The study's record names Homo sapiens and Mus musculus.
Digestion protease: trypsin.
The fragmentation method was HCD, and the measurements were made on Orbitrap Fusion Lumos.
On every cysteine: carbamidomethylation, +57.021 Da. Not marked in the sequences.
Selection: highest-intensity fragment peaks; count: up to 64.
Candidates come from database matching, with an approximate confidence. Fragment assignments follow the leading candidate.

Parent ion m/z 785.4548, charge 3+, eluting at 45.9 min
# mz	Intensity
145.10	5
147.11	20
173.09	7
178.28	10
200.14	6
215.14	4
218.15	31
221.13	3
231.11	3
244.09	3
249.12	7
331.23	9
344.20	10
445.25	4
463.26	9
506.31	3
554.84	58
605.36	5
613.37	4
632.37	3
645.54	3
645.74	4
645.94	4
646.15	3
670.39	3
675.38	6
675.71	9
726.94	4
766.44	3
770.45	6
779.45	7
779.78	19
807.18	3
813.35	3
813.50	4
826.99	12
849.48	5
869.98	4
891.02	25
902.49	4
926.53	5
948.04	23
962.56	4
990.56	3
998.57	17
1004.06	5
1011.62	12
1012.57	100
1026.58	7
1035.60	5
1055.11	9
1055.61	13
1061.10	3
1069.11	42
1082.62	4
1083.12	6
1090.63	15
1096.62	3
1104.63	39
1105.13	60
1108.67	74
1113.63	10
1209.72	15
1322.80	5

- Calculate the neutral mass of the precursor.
  Neutral mass = 3 × (m/z − 1.00728) = 2353.343 Da.

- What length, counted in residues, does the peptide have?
  Its length is 21 residues.

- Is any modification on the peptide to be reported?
  No.

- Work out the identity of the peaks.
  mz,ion
145.10,a2
147.11,y1
173.09,b2
200.14,y2-H2O
218.15,y2
244.09,NE internal
331.23,y3
613.37,b11++
670.39,b12++
726.94,b13++
770.45,b14++
779.45,precursor-H2O+++
779.78,precursor-NH3+++
826.99,b15++
869.98,y15-NH3++
891.02,b16++
902.49,y8
926.53,y16-NH3++
948.04,b17++
1004.06,b18-NH3++
1012.57,b18++
1026.58,y18-NH3++
1069.11,b19++
1083.12,y19-NH3++
1104.63,b20++
1105.13,b20++ isotope

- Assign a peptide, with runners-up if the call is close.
  TAISLLRNLSRNLSLQNEIAK [firm, 99%]
Probably mixed in: FTITPPTAQVVGVLK (2+), giving b2 249.12, b4 463.26, y10 1011.62, y11 1108.67, y12 1209.72, y13 1322.80